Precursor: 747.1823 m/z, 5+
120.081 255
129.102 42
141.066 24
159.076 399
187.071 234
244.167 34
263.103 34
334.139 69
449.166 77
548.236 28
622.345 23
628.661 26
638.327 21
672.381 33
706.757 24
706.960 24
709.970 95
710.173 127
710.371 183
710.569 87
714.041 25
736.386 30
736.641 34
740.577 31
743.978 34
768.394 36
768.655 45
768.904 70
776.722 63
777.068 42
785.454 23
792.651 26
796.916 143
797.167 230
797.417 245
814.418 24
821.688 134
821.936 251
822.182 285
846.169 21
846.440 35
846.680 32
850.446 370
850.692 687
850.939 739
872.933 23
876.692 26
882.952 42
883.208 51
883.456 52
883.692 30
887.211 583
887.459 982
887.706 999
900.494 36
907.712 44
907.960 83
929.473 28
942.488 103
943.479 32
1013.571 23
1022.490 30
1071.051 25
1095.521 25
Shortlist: {"DAFDVNQRPTFLGMGAKPVDSELTELDIWKNPK": "high"}
Modifications: none | Formula: C167H259N43O52S | Intensity explained: 24% | Bonds covered: 15 of 32 | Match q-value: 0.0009 | Source protein: Pre-mRNA-splicing factor cwf28 (cwf28, O43031) | Position in protein: 214-246 | Order not shown by the fragments: D1-A2, N6-R8, P9-F11, G13-M14, G15-K17, P18-L23, T24-E25, W29-N31, P32-K33
Identified fragments:
F immonium	120.08
y1-H2O+	129.10
a2+	159.08
b2+	187.07
y2+	244.17
b3+	334.14
b4+	449.17
b5+	548.24
y10++	622.35
y16+++	628.66
y5+	672.38
y31^5	709.97
y31^5 iso1	710.17
y31^5 iso2	710.37
y31^5 iso3	710.57
y19+++	714.04
y21+++	776.72
y6+	785.45
y22+++	814.42
y7-NH3+	883.46
y7+	900.49
y25+++	929.47
y16++	942.49
y8+	1013.57

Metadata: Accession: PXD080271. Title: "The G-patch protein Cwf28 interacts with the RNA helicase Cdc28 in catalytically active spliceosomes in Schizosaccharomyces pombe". The specimen is from Schizosaccharomyces pombe. Conditions of this sample: strain: h- cwf28-TAP::KanMX4; genotype: Cwf28 C-terminally TAP-tagged; material: tandem affinity purification eluate from cells; treatment: bait: Cwf28-TAP; medium: YE + 5S, 32 °C; extract: tandem affinity purification, tryptic digest. The digestion used trypsin. Instrument and fragmentation method: LTQ Orbitrap Elite, HCD.